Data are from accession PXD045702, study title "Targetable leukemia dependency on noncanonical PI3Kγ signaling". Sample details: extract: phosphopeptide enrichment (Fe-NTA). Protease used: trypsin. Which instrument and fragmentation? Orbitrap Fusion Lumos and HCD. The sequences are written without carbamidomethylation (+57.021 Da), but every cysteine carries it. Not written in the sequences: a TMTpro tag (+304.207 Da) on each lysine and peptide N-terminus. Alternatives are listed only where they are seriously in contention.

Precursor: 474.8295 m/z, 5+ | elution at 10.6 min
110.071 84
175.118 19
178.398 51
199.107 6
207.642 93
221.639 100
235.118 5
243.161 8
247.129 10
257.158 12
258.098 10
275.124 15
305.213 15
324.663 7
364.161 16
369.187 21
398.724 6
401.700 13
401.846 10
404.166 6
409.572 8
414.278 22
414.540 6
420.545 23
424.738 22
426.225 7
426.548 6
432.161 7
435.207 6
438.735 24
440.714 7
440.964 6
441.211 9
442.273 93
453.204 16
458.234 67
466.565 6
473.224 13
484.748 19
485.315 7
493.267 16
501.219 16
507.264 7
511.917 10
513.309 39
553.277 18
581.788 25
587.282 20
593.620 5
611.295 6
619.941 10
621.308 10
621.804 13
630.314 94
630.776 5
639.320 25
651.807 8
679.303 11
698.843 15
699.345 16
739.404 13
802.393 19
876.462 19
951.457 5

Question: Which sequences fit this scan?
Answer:
1. HAPEHHPGHGDRLS(+79.97)PGER	high

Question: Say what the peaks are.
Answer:
| m/z | ion |
|---|---|
| 110.071 | imm H |
| 175.118 | y1+ |
| 221.639 | b1++ |
| 235.118 | int HP |
| 247.129 | int HH-CO |
| 257.158 | b2++ |
| 275.124 | int HH |
| 305.213 | cleaved tag |
| 364.161 | int PEH |
| 398.724 | y7-H3PO4++ |
| 401.846 | y10+++ |
| 404.166 | int EHH |
| 414.278 | a1+ |
| 438.735 | b5++ |
| 441.211 | y4-NH3+ |
| 442.273 | b1+ |
| 453.204 | y12+++ |
| 458.234 | y4+ |
| 484.748 | y9-H3PO4++ |
| 485.315 | a2+ |
| 501.219 | int PEHH |
| 507.264 | b6++ |
| 513.309 | b2+ |
| 553.277 | y10-H3PO4++ |
| 581.788 | y11-H3PO4++ |
| 619.941 | y16+++ |
| 630.314 | y12-H3PO4++ |
| 630.776 | y11++ |
| 679.303 | y12++ |
| 698.843 | y13-H3PO4++ |
| 699.345 | y13-H3PO4++ isotope |
| 739.404 | b4+ |
| 876.462 | b5+ |

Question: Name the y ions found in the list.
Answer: y1, y4, y10, y11, y12 and y16.